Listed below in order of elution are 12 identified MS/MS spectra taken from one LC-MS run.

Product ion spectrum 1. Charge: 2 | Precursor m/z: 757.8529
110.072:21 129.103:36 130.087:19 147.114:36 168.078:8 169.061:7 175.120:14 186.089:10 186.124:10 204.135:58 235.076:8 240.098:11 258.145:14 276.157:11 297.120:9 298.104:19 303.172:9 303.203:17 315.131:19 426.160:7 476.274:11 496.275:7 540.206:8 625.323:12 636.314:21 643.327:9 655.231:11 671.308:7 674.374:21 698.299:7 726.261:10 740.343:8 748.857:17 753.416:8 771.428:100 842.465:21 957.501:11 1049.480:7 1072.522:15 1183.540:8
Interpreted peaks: 147.114: y1, 276.157: y2, 476.274: y4, 674.374: y6, 771.428: y7, 842.465: y8, 957.501: y9, 1072.522: y10, 186.089: b2, 315.131: b3, 129.103: y1-H2O, 130.087: y1-NH3, 258.145: y2-H2O, 753.416: y7-H2O, 168.078: b2-H2O, 169.061: b2-NH3, 297.120: b3-H2O, 298.104: b3-NH3, 426.160: b4-NH3, 540.206: b5-H2O, 655.231: b6-H2O, 748.857: parent-H2O²⁺, 496.275: PPTTV internal, 625.323: PPTTVE internal
Candidates, best first:
1. QGEQDDAPPTTVEK [99%]
Mods: none; Bond coverage: 10 of 13; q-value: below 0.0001; From protein: Hyaluronan/mRNA-binding protein domain-containing protein (LOC123079147, A0A3B6GVJ6); Protein's organism: Triticum aestivum

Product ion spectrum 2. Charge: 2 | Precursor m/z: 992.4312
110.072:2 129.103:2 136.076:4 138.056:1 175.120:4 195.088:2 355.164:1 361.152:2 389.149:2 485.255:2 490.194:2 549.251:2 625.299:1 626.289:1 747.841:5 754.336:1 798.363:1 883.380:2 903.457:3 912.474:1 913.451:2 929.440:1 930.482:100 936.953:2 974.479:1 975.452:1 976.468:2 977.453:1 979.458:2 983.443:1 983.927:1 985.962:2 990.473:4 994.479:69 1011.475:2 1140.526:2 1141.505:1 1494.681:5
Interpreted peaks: 175.120: y1, 625.299: y5, 754.336: y6, 883.380: y7, 1011.475: y8, 1140.526: y9, 1494.681: y12, 747.841: y12²⁺, 798.363: y13²⁺, 389.149: b3, 490.194: b4, 626.289: y10-NH3²⁺, 361.152: a3, 983.443: parent-H2O²⁺, 983.927: parent-NH3²⁺, 136.076: imm(Y)
Candidates, best first:
1. [Gln->pyro-Glu]-QNYTPEQEKEEYEASR [90%]
Mods: cyclisation to pyroglutamate on the N-terminus; Bond coverage: 8 of 15; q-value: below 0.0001

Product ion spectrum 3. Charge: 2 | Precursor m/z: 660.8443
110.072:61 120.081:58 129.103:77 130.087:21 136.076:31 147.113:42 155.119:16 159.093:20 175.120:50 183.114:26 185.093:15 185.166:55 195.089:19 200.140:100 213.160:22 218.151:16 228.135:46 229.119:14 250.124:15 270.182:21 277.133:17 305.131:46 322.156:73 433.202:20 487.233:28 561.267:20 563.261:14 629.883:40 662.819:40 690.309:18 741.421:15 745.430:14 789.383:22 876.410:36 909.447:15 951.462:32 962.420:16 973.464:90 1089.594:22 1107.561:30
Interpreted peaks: 147.113: y1, 218.151: y2, 741.421: y7, 229.119: b2, 129.103: y1-H2O, 130.087: y1-NH3, 200.140: y2-H2O, 136.076: imm(Y)
Candidates, best first:
1. IDSTYLQNAPAK [90%]
Mods: none; Bond coverage: 4 of 11; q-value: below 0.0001

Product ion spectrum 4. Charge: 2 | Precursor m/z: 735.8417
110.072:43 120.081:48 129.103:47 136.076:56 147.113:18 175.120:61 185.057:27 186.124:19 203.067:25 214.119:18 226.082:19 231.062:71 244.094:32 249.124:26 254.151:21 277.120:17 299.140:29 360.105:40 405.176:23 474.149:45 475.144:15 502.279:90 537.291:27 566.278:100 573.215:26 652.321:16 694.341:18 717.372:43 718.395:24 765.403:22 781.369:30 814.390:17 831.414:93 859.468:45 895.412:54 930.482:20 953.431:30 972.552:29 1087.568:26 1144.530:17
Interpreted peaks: 147.113: y1, 953.431: y8, 277.120: b2, 405.176: b3, 129.103: y1-H2O, 249.124: a2, 120.081: imm(F)
Candidates, best first:
1. FEQIMEETTTNK [90%]
Mods: none; Bond coverage: 4 of 11; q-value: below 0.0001
Probable second peptide in the scan: DDENVNSQPFM[Oxidation]R/2 at m/z 734.31, with 175.120: y1, 231.062: b2, 360.105: b3, 474.149: b4, 566.278: y4, 573.215: b5, 781.369: y6, 895.412: y7

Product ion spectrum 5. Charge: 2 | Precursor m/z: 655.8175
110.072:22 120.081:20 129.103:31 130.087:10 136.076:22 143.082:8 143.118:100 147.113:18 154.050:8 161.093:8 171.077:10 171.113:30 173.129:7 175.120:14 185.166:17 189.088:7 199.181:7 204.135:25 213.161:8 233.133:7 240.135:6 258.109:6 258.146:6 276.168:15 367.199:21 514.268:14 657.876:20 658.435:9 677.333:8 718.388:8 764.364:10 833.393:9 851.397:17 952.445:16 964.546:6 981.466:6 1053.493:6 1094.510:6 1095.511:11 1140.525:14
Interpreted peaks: 147.113: y1, 204.135: y2, 367.199: y3, 514.268: y4, 677.333: y5, 764.364: y6, 851.397: y7, 952.445: y8, 1053.493: y9, 1140.525: y10, 171.113: b2, 258.146: b3, 129.103: y1-H2O, 130.087: y1-NH3, 833.393: y7-H2O, 240.135: b3-H2O, 143.118: a2, 161.093: ST-CO internal, 171.077: ST-H2O internal, 189.088: ST internal, 120.081: imm(F), 136.076: imm(Y)
Candidates, best first:
1. GISTTSSYFYGK [99%]
Mods: none; Bond coverage: 10 of 11; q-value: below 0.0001

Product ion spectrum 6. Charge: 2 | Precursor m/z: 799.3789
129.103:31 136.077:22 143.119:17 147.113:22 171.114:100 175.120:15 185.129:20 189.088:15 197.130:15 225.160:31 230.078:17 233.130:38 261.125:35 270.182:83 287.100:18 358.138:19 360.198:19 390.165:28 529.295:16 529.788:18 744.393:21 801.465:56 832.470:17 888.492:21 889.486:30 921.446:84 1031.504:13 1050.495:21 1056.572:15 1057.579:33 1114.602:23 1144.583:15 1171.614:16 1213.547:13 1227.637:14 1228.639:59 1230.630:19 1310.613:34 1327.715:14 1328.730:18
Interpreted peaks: 175.120: y1, 360.198: y4, 921.446: y9, 1050.495: y10, 1213.547: y11, 1310.613: y12, 189.088: b2, 230.078: DGG internal, 136.077: imm(Y)
Candidates, best first:
1. TSVPYEPVYSDGGAR [99%]
Mods: none; Bond coverage: 7 of 14; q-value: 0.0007

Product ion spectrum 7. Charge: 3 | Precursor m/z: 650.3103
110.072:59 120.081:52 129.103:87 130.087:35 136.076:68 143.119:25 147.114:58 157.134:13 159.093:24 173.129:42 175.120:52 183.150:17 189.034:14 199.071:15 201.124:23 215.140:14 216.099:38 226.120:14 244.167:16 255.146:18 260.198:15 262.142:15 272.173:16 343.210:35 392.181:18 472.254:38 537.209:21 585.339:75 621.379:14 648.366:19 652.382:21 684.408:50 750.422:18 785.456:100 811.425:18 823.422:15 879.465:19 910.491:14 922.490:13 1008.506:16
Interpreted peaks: 175.120: y1, 272.173: y2, 343.210: y3, 472.254: y4, 585.339: y5, 684.408: y6, 785.456: y7, 216.099: b2, 255.146: y2-NH3, 199.071: b2-NH3
Candidates, best first:
1. SQTDSSSEDNITVIEAPR [90%]
Mods: none; Bond coverage: 8 of 17; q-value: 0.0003

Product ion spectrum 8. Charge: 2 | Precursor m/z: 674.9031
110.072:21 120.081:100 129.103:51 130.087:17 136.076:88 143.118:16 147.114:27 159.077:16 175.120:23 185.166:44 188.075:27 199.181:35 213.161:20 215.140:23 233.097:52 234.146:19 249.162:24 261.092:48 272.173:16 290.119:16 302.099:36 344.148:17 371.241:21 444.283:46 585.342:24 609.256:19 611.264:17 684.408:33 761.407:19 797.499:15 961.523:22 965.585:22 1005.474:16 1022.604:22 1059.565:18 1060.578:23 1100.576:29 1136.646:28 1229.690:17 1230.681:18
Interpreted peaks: 175.120: y1, 272.173: y2, 371.241: y3, 585.342: y5, 684.408: y6, 797.499: y7, 965.585: y9, 1022.604: y10, 1136.646: y11, 213.161: b2, 185.166: a2
Candidates, best first:
1. VLNGPALVVDVPR [99%]
Mods: none; Bond coverage: 9 of 12; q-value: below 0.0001

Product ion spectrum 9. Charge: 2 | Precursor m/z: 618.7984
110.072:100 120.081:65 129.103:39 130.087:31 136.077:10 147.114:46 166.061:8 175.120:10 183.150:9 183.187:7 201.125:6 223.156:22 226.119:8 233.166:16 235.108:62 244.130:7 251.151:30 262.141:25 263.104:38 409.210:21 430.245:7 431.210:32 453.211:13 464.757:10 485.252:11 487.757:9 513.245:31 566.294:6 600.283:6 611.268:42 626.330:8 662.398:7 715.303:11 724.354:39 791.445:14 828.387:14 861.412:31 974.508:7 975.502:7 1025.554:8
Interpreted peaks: 147.114: y1, 262.141: y2, 409.210: y3, 611.268: y5, 724.354: y6, 861.412: y7, 431.210: y7²⁺, 974.508: y8, 487.757: y8²⁺, 263.104: b2, 513.245: b4, 626.330: b5, 828.387: b7, 129.103: y1-H2O, 130.087: y1-NH3, 244.130: y2-H2O, 235.108: a2, 485.252: a4, 201.125: IS internal, 223.156: LH-CO internal, 251.151: LH internal, 453.211: HISD internal, 110.072: imm(H), 120.081: imm(F)
Candidates, best first:
1. DFLHISDFDK [99%]
Mods: none; Bond coverage: 7 of 9; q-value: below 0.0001

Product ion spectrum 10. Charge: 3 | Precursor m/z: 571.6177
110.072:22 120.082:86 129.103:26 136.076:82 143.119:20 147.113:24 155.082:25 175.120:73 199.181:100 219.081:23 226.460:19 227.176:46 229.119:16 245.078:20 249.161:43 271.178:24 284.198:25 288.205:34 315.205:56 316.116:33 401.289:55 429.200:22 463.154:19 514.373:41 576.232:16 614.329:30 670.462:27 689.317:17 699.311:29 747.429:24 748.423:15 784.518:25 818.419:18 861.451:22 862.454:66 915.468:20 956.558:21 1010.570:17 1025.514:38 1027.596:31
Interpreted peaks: 175.120: y1, 288.205: y2, 614.329: y5, 818.419: y7, 915.468: y8, 699.311: b6, 271.178: y2-NH3, 110.072: imm(H), 120.082: imm(F)
Candidates, best first:
1. HDIFADVPGFPDNIR [90%]
Mods: none; Bond coverage: 6 of 14; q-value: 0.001

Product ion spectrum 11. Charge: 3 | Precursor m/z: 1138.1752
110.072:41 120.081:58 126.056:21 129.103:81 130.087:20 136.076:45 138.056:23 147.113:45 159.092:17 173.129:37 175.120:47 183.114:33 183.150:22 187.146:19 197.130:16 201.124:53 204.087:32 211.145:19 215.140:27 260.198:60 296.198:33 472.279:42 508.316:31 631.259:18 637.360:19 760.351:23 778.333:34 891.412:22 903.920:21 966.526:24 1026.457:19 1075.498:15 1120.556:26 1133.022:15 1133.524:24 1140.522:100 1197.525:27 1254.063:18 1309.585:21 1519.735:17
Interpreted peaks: 147.113: y1, 260.198: y2, 472.279: y4, 1519.735: y13, 903.920: y16²⁺, 1197.525: y21²⁺, 1254.063: y22²⁺, 201.124: b2, 129.103: y1-H2O, 130.087: y1-NH3, 1309.585: y23-NH3²⁺, 183.114: b2-H2O, 296.198: b3-H2O, 760.351: b7-H2O, 173.129: a2, 187.146: TL-CO internal, 197.130: TL-H2O internal, 215.140: TL internal, 120.081: imm(F)
Candidates, best first:
1. VTLSDFDQIEDVEDGDDGVEEERNFSPDLK [90%]
Mods: none; Bond coverage: 8 of 29; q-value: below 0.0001

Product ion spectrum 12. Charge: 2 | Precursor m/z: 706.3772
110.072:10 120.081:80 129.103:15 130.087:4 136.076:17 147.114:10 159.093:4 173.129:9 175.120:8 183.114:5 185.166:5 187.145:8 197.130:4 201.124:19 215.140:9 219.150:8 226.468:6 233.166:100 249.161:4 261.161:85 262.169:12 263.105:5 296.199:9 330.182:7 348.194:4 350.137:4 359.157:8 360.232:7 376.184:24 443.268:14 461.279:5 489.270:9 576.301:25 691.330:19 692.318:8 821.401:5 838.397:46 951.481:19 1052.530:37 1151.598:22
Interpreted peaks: 147.114: y1, 376.184: y3, 489.270: y4, 576.301: y5, 691.330: y6, 838.397: y7, 951.481: y8, 1052.530: y9, 1151.598: y10, 261.161: b2, 360.232: b3, 461.279: b4, 129.103: y1-H2O, 130.087: y1-NH3, 359.157: y3-NH3, 443.268: b4-H2O, 233.166: a2, 173.129: VT-CO internal, 183.114: VT-H2O internal, 187.145: TI-CO internal, 197.130: TI-H2O internal, 201.124: VT internal, 215.140: TI internal, 263.105: FD internal, 330.182: FVT-H2O internal, 348.194: FVT internal, 350.137: FDS internal, 120.081: imm(F)
Candidates, best first:
1. LFVTIFDSLNDK [99%]
Mods: none; Bond coverage: 9 of 11; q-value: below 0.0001

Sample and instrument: Proteolysis: trypsin. Tandem mass spectra were obtained by HCD.